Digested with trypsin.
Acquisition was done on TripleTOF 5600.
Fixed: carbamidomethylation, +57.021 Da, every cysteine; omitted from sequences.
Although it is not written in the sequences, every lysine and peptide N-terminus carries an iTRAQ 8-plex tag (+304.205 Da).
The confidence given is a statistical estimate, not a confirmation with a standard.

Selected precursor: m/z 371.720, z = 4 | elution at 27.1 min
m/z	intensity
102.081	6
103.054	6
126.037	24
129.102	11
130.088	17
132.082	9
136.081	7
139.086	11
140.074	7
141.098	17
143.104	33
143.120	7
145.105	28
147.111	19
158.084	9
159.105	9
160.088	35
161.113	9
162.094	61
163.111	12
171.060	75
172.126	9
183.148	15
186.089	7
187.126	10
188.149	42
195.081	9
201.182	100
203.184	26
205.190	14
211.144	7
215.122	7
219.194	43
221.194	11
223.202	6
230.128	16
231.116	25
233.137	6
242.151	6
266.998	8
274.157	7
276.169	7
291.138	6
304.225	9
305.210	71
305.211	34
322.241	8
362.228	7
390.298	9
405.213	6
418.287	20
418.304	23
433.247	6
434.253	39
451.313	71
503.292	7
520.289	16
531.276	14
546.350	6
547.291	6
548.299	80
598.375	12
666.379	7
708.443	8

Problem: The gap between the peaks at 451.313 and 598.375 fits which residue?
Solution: The spacing comes out at 147.062. That corresponds to phenylalanine (F), residue mass 147.068.

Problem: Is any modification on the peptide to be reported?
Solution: No, nothing to report.

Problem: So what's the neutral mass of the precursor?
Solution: 1482.851 Da, calculated as (m/z − 1.00728) × 4.

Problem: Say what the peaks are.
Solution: [(451.313, "y1"), (598.375, "y2"), (434.253, "b1"), (548.299, "b2"), (531.276, "b2-NH3"), (305.211, "intact tag")]

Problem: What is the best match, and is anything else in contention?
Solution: ENPLQFK (very likely)

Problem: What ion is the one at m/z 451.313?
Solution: The annotation at m/z 451.313 is y1, which stands for the last residue (K), charge 1+.

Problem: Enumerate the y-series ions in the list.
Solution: y1 and y2.

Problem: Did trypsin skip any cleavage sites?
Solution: Zero.

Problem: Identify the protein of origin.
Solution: Radixin (Rdx, P26043), residues 73 to 79.